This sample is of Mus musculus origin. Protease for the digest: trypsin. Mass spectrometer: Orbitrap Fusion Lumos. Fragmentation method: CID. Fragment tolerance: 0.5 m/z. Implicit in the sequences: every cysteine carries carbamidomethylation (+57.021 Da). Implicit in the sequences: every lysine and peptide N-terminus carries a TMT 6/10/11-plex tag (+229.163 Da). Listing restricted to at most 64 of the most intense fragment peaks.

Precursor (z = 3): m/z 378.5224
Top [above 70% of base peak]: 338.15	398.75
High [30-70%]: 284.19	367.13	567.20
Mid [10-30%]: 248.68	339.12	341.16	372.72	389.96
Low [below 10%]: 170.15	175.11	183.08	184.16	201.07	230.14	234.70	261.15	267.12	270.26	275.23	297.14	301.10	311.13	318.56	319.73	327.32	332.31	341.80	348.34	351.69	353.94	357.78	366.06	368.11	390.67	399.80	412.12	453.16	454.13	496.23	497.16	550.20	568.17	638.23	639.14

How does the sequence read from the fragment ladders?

With a charge of 3+, the precursor at m/z 378.5224 amounts to 1132.545 Da as a neutral molecule.

y series | from C-terminus | start H2O + H+ (19.018):
y1 175.11: +156.09 = R
y2 338.15: +163.04 = Y
y3 453.16: +115.01 = D
y4 567.20: +114.04 = N
y5 638.23: +71.03 = A
From: last y ion; to: whole peptide (MH+); difference: 495.32 = a gap that could be E + H, after taking off the terminal +229.16

b series | from N-terminus | start H+ (1.007):
b1 367.13: +366.12 = H with the terminal +229.16
b2 496.23: +129.10 = E

Answer: the peptide is HEANDYR, with calculated mass 1132.546 Da.

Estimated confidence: 99%
Peak labels:
- 175.11: y1
- 184.16: b1^2+
- 248.68: b2^2+
- 284.19: y4^2+ or b3^2+
- 319.73: y5^2+
- 338.15: y2
- 341.16: b4^2+
- 367.13: b1
- 368.11: b1 isotope
- 372.72: precursor-18^3+
- 389.96: b5-18^2+ or b5-17^2+
- 398.75: b5^2+
- 453.16: y3
- 454.13: y3 isotope
- 496.23: b2
- 497.16: b2 isotope
- 567.20: y4
- 568.17: y4 isotope
- 638.23: y5
- 639.14: y5 isotope